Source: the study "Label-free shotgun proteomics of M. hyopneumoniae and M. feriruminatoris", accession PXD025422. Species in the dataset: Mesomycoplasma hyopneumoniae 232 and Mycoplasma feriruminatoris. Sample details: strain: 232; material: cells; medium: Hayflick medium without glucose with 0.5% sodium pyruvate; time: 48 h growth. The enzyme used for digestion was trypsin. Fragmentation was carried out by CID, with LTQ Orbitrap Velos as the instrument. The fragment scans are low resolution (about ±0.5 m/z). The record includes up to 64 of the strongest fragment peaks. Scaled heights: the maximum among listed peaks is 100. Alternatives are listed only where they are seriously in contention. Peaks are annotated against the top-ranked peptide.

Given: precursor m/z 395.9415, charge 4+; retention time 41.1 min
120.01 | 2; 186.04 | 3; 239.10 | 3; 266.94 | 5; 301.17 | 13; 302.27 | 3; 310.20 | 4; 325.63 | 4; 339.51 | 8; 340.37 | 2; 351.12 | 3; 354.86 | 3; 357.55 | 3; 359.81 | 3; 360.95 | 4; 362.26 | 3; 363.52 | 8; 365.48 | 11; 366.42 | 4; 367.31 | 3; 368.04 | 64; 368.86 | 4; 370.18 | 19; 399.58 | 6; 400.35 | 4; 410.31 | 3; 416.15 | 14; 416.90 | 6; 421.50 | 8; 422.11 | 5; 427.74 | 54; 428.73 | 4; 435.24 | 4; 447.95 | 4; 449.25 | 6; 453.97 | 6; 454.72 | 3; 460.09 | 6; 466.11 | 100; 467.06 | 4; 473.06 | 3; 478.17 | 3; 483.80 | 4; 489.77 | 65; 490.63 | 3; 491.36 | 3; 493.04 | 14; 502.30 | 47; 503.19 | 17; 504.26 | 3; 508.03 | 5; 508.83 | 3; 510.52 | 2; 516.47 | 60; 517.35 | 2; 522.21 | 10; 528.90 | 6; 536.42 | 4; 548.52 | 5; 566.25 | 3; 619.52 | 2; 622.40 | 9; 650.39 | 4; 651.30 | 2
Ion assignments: y4 416.15 | y6 650.39 | y14 3+ 489.77 | b2 186.04 | b4-H2O 370.18 | y3 or b3 301.17 | b7-H2O 2+ or b7-NH3 2+ 339.51 | y12 3+ or b12 3+ 427.74 | b9 2+ or y13 3+ 466.11 | immonium F 120.01
Candidate sequences: {"NADSHLGHVFSDGPK": "99%"}
Formula: C68H101N21O23; Calculated monoisotopic mass: 1579.7379 Da; Matched intensity: 41%; Bond coverage: 4 of 14; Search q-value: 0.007; Observed mass: 1579.737 Da